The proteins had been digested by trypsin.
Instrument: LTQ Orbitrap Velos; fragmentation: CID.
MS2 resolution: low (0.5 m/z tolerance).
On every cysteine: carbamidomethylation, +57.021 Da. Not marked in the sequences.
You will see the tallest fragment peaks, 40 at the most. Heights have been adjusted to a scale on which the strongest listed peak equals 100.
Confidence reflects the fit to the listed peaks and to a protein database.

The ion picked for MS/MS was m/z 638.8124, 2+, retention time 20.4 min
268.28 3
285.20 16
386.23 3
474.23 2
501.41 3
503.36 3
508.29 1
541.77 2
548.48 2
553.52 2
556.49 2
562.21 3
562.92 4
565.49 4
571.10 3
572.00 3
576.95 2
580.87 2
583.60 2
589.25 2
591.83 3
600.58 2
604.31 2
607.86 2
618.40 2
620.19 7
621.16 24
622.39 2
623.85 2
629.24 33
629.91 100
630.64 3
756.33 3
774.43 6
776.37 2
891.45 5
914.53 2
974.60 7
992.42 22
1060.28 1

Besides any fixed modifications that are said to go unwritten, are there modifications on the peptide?
No modification to report.

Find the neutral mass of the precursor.
1275.610 Da, where the mass equals 2 times (m/z − 1.00728).

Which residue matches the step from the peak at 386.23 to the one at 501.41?
It works out to 115.18, which fits aspartate (D) (residue mass 115.03).

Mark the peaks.
| m/z | ion |
|---|---|
| 503.36 | y5 |
| 618.40 | y6 |
| 776.37 | y8 |
| 891.45 | y9 |
| 992.42 | y10 |
| 565.49 | y11++ |
| 285.20 | b2 |
| 386.23 | b3 |
| 501.41 | b4 |
| 774.43 | b7 |
| 974.60 | y10-H2O |
| 756.33 | b7-H2O |
| 629.91 | parent-H2O++ |

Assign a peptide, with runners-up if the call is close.
FHTDGTDASVVK
Posterior probability: 99%